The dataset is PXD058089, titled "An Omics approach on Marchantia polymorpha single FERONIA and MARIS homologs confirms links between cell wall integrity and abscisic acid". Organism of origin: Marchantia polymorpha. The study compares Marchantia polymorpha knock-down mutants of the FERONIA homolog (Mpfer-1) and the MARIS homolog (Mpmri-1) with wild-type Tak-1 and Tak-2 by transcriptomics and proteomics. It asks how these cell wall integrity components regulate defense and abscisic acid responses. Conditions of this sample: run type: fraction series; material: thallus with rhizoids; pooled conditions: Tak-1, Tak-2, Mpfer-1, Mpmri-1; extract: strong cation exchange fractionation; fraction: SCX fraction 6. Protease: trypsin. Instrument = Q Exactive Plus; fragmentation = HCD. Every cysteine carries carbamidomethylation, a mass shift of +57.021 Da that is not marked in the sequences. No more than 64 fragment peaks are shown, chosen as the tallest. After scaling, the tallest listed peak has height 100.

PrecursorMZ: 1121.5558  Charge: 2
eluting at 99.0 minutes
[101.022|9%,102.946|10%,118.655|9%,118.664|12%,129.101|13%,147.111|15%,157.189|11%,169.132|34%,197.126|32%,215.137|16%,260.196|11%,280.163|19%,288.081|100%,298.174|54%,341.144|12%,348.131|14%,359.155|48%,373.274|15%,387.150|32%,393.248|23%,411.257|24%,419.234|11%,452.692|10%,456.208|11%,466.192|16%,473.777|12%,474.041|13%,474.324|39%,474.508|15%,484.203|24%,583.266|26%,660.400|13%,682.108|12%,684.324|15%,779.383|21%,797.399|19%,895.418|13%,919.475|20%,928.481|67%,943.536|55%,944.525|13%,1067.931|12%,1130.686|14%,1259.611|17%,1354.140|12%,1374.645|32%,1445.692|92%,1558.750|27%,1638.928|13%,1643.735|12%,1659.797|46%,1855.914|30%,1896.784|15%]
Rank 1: N[Deamidated]GDVPVTIADDSNPWWTLLK (99%)
PTMs: deamidation on N1 | Molecular formula: C102H152N24O33 | Precursor mass error: +0.8 ppm | Intensity explained: 78% | Bonds covered: 14 of 19 | Precursor neutral mass: 2241.097 Da
Ion assignments: [(147.111, "y1+"), (260.196, "y2+"), (373.274, "y3+"), (474.324, "y4+"), (660.400, "y5+"), (943.536, "y7+"), (1259.611, "y10+"), (1374.645, "y11+"), (1445.692, "y12+"), (1558.750, "y13+"), (1659.797, "y14+"), (1855.914, "y16+"), (928.481, "y16++"), (288.081, "b3+"), (387.150, "b4+"), (484.203, "b5+"), (583.266, "b6+"), (684.324, "b7+"), (797.399, "b8+"), (129.101, "y1-H2O+"), (919.475, "y16-H2O++"), (466.192, "b5-H2O+"), (779.383, "b8-H2O+"), (359.155, "a4+"), (456.208, "a5+"), (169.132, "int VP-CO"), (197.126, "int VP"), (215.137, "int TI"), (280.163, "int PVT-H2O"), (298.174, "int PVT"), (411.257, "int PVTI")]